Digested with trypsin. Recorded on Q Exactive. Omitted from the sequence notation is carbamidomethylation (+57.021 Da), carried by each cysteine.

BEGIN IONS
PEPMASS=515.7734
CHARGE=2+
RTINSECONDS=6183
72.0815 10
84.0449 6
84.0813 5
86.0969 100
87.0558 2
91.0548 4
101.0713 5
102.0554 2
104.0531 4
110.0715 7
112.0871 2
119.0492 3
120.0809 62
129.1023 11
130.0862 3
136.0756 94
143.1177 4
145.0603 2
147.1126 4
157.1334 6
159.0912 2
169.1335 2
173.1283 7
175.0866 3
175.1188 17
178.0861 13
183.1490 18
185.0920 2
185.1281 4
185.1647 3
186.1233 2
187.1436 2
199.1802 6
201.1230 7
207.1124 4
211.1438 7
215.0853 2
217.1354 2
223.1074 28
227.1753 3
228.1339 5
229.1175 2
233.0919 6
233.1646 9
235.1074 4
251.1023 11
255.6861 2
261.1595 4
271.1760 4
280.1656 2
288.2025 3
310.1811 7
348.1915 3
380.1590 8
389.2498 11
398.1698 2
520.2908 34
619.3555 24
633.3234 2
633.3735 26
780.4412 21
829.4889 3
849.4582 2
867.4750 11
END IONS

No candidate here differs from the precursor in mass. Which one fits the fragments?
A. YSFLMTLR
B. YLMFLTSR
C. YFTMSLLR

A; YSFLMTLR.

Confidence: firm, 99%
Peak identities: L/I immonium (86.10), M immonium (104.05), R-NH3 immonium (112.09), F immonium (120.08), Y immonium (136.08), y1 (175.12), SF-CO internal (207.11), a2 (223.11), b2-H2O (233.09), FL-CO internal (233.16), SF internal (235.11), b2 (251.10), FL internal (261.16), y2-NH3 (271.18), y2 (288.20), SFL internal (348.19), b3-H2O (380.16), y3 (389.25), b3 (398.17), y4 (520.29), y5 (633.37), y6 (780.44), y7-H2O (849.46), y7 (867.48)